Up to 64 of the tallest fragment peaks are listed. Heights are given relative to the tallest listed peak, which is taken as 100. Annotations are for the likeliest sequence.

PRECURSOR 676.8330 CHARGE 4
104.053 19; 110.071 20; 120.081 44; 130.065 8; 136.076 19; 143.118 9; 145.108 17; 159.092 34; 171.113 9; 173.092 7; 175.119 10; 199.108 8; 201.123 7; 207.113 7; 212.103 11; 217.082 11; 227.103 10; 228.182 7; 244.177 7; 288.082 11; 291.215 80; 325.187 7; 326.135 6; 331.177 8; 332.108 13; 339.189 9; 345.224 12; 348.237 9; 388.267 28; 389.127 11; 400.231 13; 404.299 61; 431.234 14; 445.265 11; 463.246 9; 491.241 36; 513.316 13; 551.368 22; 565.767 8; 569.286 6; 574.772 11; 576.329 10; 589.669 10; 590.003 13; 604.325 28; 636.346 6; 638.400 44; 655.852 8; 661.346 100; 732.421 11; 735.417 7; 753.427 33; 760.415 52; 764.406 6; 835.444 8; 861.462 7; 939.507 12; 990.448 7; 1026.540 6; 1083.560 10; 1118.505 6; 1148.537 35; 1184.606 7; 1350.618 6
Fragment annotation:
291.215	y1 +K[iTRAQ4plex]
404.299	y2 +L
551.368	y3 +F
638.400	y4 +S
753.427	y5 +D
939.507	y6 +W
1026.540	y7 +S
1083.560	y8 +G
1184.606	y9 +T
244.177	b1 +[iTRAQ4plex]-V
491.241	b3 +SC[Carbamidomethyl]
604.325	b4 +L
661.346	b5 +G
760.415	b6 +V
861.462	b7 +T
1148.537	b10 +DDG
1350.618	b12 +MA
735.417	y5-18
463.246	a3
576.329	a4
732.421	a6
143.118	int. LG-28
171.113	int. LG
173.092	int. AT
201.123	int. VT
217.082	int. TD
288.082	int. DDG
332.108	int. TDD
104.053	imm(M)
120.081	imm(F)
159.092	imm(W)
145.108	intact tag
ID: [iTRAQ4plex]-VSC[Carbamidomethyl]LGVTDDGMAVATGSWDSFLK[iTRAQ4plex]
P(correct): 99%
Other candidates: n/a
Chemical formula: C112[13C]6H186N28[15N]2O38S2
Theoretical neutral mass: 2703.3128 Da
Explained intensity: 70%
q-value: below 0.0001
Residues whose order the peaks leave open: S2-C3, D8-G10, M11-A12, V13-A14

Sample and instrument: In terms of species, the sample is from Mus musculus. The sample: material: sperm; itraq mix: Cmtm4 knockout and wild type. Proteins were subjected to digestion with trypsin. Run on Q Exactive.